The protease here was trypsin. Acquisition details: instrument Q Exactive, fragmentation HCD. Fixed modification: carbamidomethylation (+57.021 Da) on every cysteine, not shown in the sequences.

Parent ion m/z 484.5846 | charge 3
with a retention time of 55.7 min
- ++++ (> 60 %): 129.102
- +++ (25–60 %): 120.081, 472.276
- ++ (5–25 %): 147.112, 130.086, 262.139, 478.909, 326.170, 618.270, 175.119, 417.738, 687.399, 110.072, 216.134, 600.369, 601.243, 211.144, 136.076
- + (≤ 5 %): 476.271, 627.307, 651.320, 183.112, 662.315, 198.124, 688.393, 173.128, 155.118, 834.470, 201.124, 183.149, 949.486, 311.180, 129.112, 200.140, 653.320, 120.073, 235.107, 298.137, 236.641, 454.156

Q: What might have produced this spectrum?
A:
1) KADSTDFSKPLDK (very strong, 99%)

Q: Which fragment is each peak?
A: 120.081: immonium F, 129.102: y1-H2O, 130.086: y1-NH3, 147.112: y1, 183.112: b2-NH3, 183.149: int PL-CO, 198.124: int SK-H2O, 200.140: b2, 211.144: int PL, 216.134: int SK, 235.107: int FS, 236.641: y4²⁺, 262.139: y2, 298.137: b3-NH3, 326.170: int PLD, 417.738: y7²⁺, 472.276: y4, 478.909: parent-NH3³⁺, 600.369: y5, 601.243: b6-NH3, 618.270: b6, 653.320: b12²⁺, 662.315: y12²⁺, 687.399: y6, 834.470: y7, 949.486: y8

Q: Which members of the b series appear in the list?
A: b2, b6 and b12.

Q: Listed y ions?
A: y1, y2, y4, y5, y6, y7, y8 and y12.